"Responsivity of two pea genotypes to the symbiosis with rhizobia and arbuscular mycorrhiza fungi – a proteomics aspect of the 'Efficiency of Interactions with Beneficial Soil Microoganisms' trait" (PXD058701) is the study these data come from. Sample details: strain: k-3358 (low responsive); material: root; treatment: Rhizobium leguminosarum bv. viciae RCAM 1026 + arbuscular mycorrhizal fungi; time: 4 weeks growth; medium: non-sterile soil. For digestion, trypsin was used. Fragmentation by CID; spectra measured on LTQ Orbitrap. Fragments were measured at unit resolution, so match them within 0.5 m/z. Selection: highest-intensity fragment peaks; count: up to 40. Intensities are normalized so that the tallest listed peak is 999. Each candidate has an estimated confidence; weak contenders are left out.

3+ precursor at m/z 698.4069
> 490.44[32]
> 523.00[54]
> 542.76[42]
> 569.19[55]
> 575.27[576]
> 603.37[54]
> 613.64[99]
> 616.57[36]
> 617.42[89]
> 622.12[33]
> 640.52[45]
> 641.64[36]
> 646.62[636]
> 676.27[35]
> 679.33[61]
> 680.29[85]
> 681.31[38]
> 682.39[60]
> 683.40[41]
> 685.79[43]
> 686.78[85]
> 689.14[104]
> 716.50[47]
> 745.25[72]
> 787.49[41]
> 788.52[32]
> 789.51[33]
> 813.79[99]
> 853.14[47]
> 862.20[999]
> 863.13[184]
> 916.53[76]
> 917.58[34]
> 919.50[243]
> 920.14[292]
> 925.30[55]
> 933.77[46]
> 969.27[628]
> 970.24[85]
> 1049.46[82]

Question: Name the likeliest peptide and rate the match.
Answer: GVVDPHFVVVKEALLETIK (0.99)

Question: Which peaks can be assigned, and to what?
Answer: 490.44 = y4, 523.00 = y9^2+, 575.27 = y15^3+, 603.37 = y5, 613.64 = y16^3+ or y11-NH3^2+, 622.12 = y11^2+, 646.62 = y17^3+, 680.29 = b13-H2O^2+, 689.14 = b13^2+, 716.50 = y6, 745.25 = y13^2+, 787.49 = y7, 813.79 = y14^2+, 862.20 = y15^2+, 916.53 = y8, 919.50 = y16^2+, 969.27 = y17^2+, 1049.46 = b10

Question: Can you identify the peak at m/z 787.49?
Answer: What appears at m/z 787.49 is y7, namely the last 7 residues (ALLETIK), charge 1+.

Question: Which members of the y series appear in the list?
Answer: y4, y5, y6, y7, y8, y9, y11, y13, y14, y15, y16 and y17.